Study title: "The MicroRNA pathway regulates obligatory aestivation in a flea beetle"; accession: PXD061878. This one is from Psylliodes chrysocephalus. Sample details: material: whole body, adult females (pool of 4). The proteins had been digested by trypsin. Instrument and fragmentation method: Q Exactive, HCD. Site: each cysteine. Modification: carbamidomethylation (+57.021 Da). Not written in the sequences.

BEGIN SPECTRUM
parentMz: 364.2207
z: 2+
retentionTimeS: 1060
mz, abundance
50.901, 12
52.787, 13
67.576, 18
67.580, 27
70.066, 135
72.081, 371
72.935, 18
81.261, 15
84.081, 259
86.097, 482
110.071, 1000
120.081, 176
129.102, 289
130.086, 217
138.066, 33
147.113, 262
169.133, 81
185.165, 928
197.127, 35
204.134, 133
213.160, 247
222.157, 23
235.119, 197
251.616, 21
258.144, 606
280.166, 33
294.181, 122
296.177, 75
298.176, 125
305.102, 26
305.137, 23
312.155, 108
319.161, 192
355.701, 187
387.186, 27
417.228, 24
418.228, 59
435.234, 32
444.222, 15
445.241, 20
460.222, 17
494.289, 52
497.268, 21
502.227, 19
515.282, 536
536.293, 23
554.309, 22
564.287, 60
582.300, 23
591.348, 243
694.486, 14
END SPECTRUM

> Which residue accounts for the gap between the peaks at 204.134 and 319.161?
Between the peaks lies a gap of 115.027, matching aspartate (D), for which the residue mass is 115.027.

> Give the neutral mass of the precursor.
726.427 Da, from (m/z − 1.00728) × 2.

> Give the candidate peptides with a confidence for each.
1. VLPVDGK - 0.99

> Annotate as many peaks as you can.
70.066 [imm P], 72.081 [imm V], 84.081 [imm K-NH3], 86.097 [imm L/I], 129.102 [y(1)-H2O], 130.086 [y(1)-NH3], 147.113 [y(1)], 169.133 [PV-CO internal], 185.165 [a(2)], 197.127 [PV internal], 204.134 [y(2)], 213.160 [b(2)], 258.144 [y(5)(2+)], 312.155 [PVD internal], 319.161 [y(3)], 418.228 [y(4)], 497.268 [y(5)-H2O], 515.282 [y(5)]